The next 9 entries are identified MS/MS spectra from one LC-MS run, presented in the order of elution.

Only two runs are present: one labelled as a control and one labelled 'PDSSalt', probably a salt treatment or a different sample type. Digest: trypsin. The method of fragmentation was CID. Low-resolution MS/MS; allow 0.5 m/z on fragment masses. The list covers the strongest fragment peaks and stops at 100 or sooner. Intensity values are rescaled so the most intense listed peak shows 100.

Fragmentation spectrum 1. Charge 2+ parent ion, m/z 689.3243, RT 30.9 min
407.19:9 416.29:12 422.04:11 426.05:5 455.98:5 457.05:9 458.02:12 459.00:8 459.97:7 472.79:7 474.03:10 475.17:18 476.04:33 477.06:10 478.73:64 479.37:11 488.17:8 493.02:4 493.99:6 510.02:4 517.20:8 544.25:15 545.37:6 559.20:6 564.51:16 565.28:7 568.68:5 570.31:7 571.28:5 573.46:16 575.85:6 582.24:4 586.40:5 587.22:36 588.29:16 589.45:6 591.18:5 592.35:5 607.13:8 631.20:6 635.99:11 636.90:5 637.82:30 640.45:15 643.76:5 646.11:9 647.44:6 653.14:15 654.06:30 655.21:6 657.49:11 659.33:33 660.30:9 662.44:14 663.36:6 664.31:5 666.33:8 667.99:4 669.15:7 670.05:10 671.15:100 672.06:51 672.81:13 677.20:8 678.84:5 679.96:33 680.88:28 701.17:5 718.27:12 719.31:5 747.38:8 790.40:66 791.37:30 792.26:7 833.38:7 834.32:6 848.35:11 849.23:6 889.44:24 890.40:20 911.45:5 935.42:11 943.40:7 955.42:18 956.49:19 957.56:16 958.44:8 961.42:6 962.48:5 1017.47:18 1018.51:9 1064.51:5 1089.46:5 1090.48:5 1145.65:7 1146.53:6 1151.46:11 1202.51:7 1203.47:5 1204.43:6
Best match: AC(cam)QQVMDQQLR with an M+1 precursor
P(correct): 99%
Close rivals: none found
Modified residues: carbamidomethylation on C2
Formula: C54H93N19O19S2
Theoretical neutral mass: 1375.6337 Da
Backbone bonds with an ion: 9 of 10
Peak identities: y3 (416.29), b4 (488.17), y4 (544.25), y4 13C (545.37), a5 (559.20), y9++ (573.46), b5 (587.22), b5 13C (588.29), y5 (659.33), y5 13C (660.30), p-H2O++ (679.96), b6-NH3 (701.17), b6 (718.27), b6 13C (719.31), y6 (790.40), y6 13C (791.37), b7 (833.38), y7 (889.44), b8-H2O (943.40), b8 (961.42), y8 (1017.47), y8 13C (1018.51), b9 (1089.46), b10 (1202.51), b10 13C (1203.47)

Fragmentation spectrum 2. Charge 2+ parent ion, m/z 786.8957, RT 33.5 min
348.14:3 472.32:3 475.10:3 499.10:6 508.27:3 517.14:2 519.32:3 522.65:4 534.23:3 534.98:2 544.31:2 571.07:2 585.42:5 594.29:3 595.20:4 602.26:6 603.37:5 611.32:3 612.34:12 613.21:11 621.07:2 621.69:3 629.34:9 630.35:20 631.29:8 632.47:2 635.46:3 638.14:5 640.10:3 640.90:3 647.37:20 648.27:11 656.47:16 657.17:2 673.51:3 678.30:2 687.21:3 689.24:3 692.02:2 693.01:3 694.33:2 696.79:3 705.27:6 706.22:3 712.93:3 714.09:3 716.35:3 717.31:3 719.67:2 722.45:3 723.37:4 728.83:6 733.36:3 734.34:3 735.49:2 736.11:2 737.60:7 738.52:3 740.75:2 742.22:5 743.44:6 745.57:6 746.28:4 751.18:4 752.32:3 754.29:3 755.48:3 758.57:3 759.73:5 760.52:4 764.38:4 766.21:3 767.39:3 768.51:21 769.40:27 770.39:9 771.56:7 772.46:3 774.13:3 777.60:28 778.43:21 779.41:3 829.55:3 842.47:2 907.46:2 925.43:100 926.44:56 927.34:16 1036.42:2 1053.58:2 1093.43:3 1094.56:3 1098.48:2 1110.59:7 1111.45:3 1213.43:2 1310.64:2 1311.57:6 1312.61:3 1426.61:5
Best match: FLSNGQPGPAQNVDK with an M+1 precursor
P(correct): 99%
Close rivals: none found
Modified residues: none
Formula: C68H106N20O23
Theoretical neutral mass: 1570.7740 Da
Backbone bonds with an ion: 6 of 14
Peak identities: b3 (348.14), b5 (519.32), b6-H2O (629.34), b6-NH3 (630.35), b6-NH3 13C (631.29), b6 (647.37), b6 13C (648.27), y13++ or y6-H2O (656.47), p-H2O++ (777.60), y9-H2O (907.46), y9 (925.43), y9 13C (926.44), y10 (1053.58), y11 (1110.59), y11 13C (1111.45), b13 (1310.64), y13 (1311.57), y13 13C (1312.61)

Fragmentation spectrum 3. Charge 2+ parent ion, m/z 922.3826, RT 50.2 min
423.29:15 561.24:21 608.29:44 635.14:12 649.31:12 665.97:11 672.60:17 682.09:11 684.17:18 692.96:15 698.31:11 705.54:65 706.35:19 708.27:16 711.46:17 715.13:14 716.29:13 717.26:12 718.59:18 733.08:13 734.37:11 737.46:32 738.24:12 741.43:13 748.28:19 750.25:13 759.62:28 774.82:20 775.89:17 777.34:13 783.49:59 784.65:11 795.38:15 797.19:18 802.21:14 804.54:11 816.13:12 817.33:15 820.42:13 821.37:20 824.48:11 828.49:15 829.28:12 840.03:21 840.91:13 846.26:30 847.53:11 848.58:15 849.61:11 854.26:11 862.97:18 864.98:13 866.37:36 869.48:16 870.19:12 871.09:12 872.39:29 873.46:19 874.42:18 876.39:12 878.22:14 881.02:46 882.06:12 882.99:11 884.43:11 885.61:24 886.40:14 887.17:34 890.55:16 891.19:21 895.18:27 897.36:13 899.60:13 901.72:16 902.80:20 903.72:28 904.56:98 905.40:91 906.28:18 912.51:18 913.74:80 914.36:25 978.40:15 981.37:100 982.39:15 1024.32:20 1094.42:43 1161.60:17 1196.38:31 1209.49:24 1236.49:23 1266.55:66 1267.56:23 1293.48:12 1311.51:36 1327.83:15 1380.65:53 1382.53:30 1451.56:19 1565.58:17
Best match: FMNANGDIDEEGQEFK
P(correct): 90%
Close rivals: none found
Modified residues: none
Formula: C78H114N20O30S
Theoretical neutral mass: 1842.7730 Da
Backbone bonds with an ion: 12 of 15
Peak identities: y3 (423.29), b5-NH3 (561.24), y5 (608.29), b6 (635.14), y6 (737.46), b7 (750.25), y14++ (783.49), y7 (866.37), p-H2O++ (913.74), b9 (978.40), y8 (981.37), y8 13C (982.39), y9 (1094.42), y10 (1209.49), b11 (1236.49), y11 (1266.55), y11 13C (1267.56), b12 (1293.48), y12 (1380.65), y13 (1451.56), y14 (1565.58)

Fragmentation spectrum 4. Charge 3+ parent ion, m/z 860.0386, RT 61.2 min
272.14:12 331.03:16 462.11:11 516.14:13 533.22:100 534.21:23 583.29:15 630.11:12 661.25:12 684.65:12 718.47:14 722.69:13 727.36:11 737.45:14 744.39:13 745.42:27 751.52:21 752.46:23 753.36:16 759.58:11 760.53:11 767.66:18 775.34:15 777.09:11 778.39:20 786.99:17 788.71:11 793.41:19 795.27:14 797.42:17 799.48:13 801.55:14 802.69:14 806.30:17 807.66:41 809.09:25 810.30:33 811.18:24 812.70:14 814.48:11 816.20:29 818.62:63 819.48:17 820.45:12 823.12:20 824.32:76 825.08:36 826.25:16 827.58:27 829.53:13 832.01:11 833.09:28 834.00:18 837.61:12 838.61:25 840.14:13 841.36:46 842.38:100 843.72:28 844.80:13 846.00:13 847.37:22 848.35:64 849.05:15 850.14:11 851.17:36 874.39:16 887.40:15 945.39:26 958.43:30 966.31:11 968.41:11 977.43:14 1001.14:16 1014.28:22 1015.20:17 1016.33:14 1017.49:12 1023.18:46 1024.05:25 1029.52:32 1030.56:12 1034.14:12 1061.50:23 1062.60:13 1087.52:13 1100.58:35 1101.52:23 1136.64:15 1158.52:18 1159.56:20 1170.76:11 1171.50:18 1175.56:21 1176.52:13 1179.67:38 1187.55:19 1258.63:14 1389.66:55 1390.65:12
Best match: MGLGEAADAAAAAAENSENDGKPSENS with an M+1 precursor
P(correct): 98%
Close rivals: none found
Modified residues: none
Formula: C101H161N31O46S
Theoretical neutral mass: 2576.0933 Da
Backbone bonds with an ion: 11 of 26
Peak identities: y5 (533.22), y5 13C (534.21), y6 (661.25), y7 (718.47), b8-H2O (727.36), b8 (745.42), b17++ (751.52), y16++ (810.30), y17++ (846.00), b10 (887.40), b11 (958.43), b22++ (1023.18), b12 (1029.52), b12 13C (1030.56), b13 (1100.58), b13 13C (1101.52), b14 (1171.50), b25++ (1179.67)

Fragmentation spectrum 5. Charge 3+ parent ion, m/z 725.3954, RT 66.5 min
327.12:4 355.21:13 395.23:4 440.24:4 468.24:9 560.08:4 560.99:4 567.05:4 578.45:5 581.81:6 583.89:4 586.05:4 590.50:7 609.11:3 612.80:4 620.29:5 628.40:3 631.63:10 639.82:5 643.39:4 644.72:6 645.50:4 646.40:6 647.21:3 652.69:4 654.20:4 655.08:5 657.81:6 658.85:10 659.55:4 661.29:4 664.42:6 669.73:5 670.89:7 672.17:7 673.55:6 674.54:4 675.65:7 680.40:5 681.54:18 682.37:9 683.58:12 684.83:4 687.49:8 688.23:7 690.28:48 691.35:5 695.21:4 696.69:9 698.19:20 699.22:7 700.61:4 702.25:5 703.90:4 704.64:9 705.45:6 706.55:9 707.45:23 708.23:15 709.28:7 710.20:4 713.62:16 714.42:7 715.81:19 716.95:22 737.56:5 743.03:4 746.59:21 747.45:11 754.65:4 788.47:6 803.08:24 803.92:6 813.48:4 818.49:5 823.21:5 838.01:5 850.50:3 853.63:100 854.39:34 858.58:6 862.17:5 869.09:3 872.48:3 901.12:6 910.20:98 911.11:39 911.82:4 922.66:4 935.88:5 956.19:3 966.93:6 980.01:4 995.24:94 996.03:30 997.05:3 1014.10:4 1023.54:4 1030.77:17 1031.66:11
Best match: IAGLITLEAEDSSASLDALKR with an M+1 precursor
P(correct): 99%
Close rivals: none found
Modified residues: none
Formula: C93H161N25O34
Theoretical neutral mass: 2172.1638 Da
Backbone bonds with an ion: 6 of 20
Peak identities: b4 (355.21), b5 (468.24), y20+++ (687.49), y14++ (746.59), y15++ (803.08), y16++ (853.63), y17++ (910.20), y19++ (995.24), y20++ (1030.77)

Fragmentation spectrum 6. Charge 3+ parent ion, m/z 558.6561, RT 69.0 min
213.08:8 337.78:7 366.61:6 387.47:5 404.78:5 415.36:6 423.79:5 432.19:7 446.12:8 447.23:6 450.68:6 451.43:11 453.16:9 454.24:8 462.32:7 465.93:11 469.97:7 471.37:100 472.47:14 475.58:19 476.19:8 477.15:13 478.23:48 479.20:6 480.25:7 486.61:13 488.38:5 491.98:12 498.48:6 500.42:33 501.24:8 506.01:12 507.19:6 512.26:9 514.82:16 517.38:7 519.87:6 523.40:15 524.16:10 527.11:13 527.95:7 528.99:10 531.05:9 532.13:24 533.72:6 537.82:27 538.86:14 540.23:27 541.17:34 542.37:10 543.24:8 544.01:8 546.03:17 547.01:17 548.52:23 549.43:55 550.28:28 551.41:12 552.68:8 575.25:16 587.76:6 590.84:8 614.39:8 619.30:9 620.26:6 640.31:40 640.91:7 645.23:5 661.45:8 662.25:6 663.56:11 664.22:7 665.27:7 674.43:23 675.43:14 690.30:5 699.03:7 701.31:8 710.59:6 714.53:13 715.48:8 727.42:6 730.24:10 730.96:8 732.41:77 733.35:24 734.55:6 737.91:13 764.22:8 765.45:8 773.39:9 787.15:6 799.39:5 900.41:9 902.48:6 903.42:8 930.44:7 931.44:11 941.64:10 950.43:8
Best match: KDDFLLPAVVEVTVK with an M+1 precursor
P(correct): 99%
Close rivals: none found
Modified residues: none
Formula: C78H129N17O23
Theoretical neutral mass: 1671.9447 Da
Backbone bonds with an ion: 7 of 14
Peak identities: y7++ (387.47), b7++ (415.36), y9++ (471.37), a4 (478.23), b9++ (500.42), p-H2O+++ (552.68), y5 (575.25), b11++ (614.39), b5 (619.30), y6 (674.43), b13++ or b6-H2O (714.53), b6 (732.41), b6 13C (733.35), b14++ or y14-H2O++ (764.22), y7 or y14++ (773.39), b8 (900.41), y9 (941.64)

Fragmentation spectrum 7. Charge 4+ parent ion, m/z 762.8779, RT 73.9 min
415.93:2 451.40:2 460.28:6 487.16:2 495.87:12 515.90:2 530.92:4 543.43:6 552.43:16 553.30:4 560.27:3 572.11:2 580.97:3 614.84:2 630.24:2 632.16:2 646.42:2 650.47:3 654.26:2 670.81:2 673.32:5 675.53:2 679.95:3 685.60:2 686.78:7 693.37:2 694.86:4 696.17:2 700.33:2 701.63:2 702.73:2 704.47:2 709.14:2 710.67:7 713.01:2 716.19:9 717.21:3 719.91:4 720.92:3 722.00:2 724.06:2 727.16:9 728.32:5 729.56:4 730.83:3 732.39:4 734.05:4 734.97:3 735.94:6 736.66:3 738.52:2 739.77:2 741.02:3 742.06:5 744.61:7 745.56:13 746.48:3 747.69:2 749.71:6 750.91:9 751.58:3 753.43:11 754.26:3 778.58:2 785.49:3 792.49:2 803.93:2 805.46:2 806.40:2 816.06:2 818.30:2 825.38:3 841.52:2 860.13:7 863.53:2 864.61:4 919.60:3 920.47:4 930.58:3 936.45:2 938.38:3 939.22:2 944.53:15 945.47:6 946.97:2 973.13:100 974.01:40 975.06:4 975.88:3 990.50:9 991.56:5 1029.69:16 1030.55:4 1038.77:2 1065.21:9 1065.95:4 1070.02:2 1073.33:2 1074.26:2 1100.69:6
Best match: LHAQALTLAALGC(cam)SALVEYYDHQSGSGSK with an M+1 precursor
P(correct): 99%
Close rivals: none found
Modified residues: carbamidomethylation on C13
Formula: C132H207N37O44S
Theoretical neutral mass: 3046.4818 Da
Backbone bonds with an ion: 4 of 28
Peak identities: b10++ (495.87), b11++ (552.43), b9 (919.60), y17++ (944.53), y18++ (973.13), b10 (990.50), b10 13C (991.56), y19++ (1029.69)

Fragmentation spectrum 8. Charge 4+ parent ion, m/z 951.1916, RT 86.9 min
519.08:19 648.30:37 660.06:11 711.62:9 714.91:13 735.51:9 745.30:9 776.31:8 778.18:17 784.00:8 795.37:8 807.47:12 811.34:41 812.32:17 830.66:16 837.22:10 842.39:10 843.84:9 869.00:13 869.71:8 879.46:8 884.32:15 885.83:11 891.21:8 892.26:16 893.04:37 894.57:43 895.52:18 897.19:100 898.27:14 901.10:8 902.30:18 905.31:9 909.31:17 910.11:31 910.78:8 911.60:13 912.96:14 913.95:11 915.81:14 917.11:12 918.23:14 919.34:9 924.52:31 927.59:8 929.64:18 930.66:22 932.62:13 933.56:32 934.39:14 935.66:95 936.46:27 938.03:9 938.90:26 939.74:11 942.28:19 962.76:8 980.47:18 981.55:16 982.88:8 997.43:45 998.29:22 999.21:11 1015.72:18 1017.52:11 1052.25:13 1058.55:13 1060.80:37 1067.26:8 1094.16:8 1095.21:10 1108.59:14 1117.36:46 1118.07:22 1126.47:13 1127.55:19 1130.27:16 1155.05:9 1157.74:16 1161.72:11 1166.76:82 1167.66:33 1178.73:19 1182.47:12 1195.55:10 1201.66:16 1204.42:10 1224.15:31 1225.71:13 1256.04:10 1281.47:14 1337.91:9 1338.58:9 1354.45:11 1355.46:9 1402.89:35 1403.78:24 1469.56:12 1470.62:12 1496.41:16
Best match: AGAPVDQTIATLAAHLEQGDC(cam)IVDGGNEWYENTER with an M+1 precursor
P(correct): 90%
Close rivals: none found
Modified residues: carbamidomethylation on C21
Formula: C161H246N46O59S
Theoretical neutral mass: 3799.7384 Da
Backbone bonds with an ion: 11 of 34
Peak identities: y5 (648.30), y6 (811.34), y6 13C (812.32), b17++ (830.66), b18++ (894.57), b10 (924.52), b20++ or y7-NH3 (980.47), y7 (997.43), y7 13C (998.29), b21++ (1060.80), b22++ (1117.36), y8 (1126.47), b23++ (1166.76), b24++ (1224.15), b28++ (1402.89), y12 (1469.56), y12 13C (1470.62)

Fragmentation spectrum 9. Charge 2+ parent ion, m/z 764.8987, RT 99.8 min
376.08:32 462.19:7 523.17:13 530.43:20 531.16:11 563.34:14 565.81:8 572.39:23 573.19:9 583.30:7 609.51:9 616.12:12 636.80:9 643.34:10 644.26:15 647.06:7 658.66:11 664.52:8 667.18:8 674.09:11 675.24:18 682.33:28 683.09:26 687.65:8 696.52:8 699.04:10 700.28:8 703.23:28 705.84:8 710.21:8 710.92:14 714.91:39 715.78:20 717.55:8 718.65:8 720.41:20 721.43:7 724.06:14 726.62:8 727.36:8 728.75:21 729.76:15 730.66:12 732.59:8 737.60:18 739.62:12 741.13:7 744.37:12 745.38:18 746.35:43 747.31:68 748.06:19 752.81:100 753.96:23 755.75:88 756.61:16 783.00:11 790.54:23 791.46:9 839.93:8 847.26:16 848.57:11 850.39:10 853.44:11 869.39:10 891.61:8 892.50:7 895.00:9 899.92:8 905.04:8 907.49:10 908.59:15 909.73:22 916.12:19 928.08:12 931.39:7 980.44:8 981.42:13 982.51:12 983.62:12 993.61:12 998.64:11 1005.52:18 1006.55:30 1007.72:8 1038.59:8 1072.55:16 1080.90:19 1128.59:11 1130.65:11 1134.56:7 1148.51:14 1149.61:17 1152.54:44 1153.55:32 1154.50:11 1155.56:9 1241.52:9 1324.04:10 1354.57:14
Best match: M(ox)DIFNTFIELLR with an M+1 precursor
P(correct): 99%
Close rivals: none found
Modified residues: oxidation on M1
Formula: C70H110N16O20S
Theoretical neutral mass: 1526.7803 Da
Backbone bonds with an ion: 6 of 11
Peak identities: b3 (376.08), b4 (523.17), y4 (530.43), y5 (643.34), a6 (710.21), p-H2O++ (755.75), y6 (790.54), y6 13C (791.46), y7 (891.61), b8-H2O (980.44), b8-NH3 (981.42), b8 (998.64), y8 (1005.52), y9-H2O (1134.56), y9 (1152.54), y9 13C (1153.55)